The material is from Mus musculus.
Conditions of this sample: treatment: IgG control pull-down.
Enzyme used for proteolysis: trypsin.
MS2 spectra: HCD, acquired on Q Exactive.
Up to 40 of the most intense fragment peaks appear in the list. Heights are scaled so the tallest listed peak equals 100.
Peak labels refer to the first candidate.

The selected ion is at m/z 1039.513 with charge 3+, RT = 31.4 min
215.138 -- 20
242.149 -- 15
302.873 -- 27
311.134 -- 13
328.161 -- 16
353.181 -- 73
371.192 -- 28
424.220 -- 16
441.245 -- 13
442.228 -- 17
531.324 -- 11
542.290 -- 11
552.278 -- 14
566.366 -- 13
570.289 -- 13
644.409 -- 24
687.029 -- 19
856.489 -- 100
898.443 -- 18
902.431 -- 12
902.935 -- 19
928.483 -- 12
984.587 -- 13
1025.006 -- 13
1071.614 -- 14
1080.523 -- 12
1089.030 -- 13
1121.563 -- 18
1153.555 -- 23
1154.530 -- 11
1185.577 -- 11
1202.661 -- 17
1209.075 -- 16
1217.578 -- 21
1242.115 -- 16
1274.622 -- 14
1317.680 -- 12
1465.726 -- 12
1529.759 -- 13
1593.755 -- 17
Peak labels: 531.324 -> y5 | 644.409 -> y6 +L | 856.489 -> y8 +PD | 984.587 -> y9 +K | 1071.614 -> y10 +S | 1202.661 -> y11 +M | 1317.680 -> y12 +D | 1593.755 -> y14 +EM(+15.99) | 1025.006 -> y18^2+ | 1089.030 -> y19^2+ +Q | 1153.555 -> y20^2+ +E | 1217.578 -> y21^2+ +Q | 371.192 -> b3 +ELQ | 442.228 -> b4 +A | 570.289 -> b5 +Q | 1529.759 -> y14-CH4SO | 902.431 -> y16-NH3^2+ | 1080.523 -> y19-NH3^2+ | 1185.577 -> y21-CH4SO^2+ | 1209.075 -> y21-NH3^2+ | 353.181 -> b3-H2O | 424.220 -> b4-H2O | 552.278 -> b5-H2O | 215.138 -> a2 | 542.290 -> a5 | 242.149 -> LQ internal | 328.161 -> QAQ internal | 441.245 -> LQAQ internal | 902.935 -> y16-NH3^2+ 13C
Rank 1: ELQAQLQEQQ(+0.98)VQVEM(+15.99)DMSKPDLTAALR, probability 50%; ELQAQLQEQQVQ(+0.98)VEM(+15.99)DMSKPDLTAALR, probability 35%; ELQAQLQEQ(+0.98)QVQVEM(+15.99)DMSKPDLTAALR, probability 10%
Protein match: Desmin (Des, P31001); Position in protein: 248-274; Observed mass: 3115.517 Da